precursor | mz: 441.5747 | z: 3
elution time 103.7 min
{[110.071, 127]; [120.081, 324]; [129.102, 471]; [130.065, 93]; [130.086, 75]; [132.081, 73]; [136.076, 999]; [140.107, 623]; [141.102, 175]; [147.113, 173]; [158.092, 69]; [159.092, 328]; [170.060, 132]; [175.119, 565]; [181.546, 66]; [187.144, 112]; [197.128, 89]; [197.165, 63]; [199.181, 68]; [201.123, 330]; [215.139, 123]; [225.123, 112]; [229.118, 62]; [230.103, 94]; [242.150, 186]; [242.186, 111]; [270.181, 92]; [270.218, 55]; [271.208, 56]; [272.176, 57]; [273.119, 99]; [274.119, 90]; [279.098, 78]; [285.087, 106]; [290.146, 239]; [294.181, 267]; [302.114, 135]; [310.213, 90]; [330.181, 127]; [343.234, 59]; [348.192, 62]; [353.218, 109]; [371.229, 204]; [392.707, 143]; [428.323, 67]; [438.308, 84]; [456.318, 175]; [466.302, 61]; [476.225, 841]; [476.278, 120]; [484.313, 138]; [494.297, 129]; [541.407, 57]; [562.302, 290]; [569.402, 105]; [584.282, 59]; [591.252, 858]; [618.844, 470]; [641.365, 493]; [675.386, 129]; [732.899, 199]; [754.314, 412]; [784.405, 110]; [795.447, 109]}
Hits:
1. IKLTIYDWDR	almost certain
Calculated mass: 1321.7030 Da; Precursor error: -0.6 ppm; Matched intensity: 41%; Measured neutral mass: 1321.702 Da; Order not shown by the fragments: I1-K2, L3-T4
Labelled peaks:
ion	m/z
imm(Y)	136.076
y4	591.252
y3	476.225
y1	175.119
y5	754.314
imm(W)	159.092
y2	290.146
b4	456.318
b2	242.186
b5	569.402
y2-NH3	273.119
y3-NH3^2	230.103
b4-H2O	438.308
y1-NH3	158.092
a4	428.323
internal KLT	343.234
a5	541.407

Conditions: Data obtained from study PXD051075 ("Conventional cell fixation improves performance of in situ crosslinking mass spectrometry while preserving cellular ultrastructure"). The study covers Escherichia coli and Homo sapiens. Recorded for this sample: strain: A549; material: cells; treatment: no fixation; dose: 1 mM labeling reagent; time: 30 min labeling; medium: Ham's F-12K with 10% FBS. The protease here was trypsin. Acquired on Orbitrap Eclipse with HCD.